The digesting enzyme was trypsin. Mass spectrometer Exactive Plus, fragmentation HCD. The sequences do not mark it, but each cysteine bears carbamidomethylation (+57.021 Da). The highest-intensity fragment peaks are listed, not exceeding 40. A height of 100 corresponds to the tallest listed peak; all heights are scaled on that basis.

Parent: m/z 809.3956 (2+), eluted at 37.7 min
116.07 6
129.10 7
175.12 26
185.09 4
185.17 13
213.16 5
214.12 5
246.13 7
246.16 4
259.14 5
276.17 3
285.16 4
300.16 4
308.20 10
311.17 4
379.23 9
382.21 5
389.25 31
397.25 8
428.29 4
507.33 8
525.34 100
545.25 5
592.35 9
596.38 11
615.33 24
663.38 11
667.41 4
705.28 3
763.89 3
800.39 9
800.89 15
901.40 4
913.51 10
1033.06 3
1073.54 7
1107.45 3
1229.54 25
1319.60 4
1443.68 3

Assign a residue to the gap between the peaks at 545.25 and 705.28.
Delta = 160.03; match: cysteine (C) with carbamidomethylation (residue mass 160.03).

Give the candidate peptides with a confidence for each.
CLDRCPVNVDITR 99%

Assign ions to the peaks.
175.12 = y1 | 214.12 = int(VN) | 246.13 = a2 | 259.14 = y2-NH3 | 276.17 = y2 | 311.17 = int(PVN) | 389.25 = y3 | 545.25 = b4 | 615.33 = y10(2+) | 705.28 = b5 | 800.39 = precursor-H2O(2+) | 800.89 = precursor-NH3(2+) | 901.40 = b7 | 913.51 = y8 | 1073.54 = y9 | 1229.54 = b10 | 1443.68 = b12

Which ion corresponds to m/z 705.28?
m/z 705.28 is due to b5, that is, the first 5 residues (CLDRC), charge 1+.

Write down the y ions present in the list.
y1, y2, y3, y8, y9 and y10.